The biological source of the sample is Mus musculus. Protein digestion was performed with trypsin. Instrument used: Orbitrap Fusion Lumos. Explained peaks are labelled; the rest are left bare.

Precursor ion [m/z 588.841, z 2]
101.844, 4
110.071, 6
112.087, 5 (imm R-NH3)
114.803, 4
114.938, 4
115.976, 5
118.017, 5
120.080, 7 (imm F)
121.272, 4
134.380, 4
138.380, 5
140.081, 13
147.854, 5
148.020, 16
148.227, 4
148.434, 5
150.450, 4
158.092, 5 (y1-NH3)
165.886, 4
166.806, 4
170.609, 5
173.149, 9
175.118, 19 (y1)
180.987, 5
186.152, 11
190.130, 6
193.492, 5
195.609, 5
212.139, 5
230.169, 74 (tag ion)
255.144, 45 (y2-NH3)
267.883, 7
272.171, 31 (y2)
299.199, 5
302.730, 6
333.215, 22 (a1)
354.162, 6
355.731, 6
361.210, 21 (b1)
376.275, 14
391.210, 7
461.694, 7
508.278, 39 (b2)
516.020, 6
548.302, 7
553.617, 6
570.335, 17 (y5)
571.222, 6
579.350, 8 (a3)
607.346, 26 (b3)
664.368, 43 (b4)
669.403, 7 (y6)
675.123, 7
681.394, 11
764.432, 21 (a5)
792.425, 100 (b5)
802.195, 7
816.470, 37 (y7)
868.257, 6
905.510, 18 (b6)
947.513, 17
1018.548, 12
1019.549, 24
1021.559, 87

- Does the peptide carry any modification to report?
  Yes, the peptide has a TMT 6/10/11-plex tag on the N-terminus.

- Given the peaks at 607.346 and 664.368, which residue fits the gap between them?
  The gap comes to 57.022. The residue that fits is glycine (G), residue mass 57.021.

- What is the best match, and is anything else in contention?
  [+229.1629]-MFVGQIPR 0.99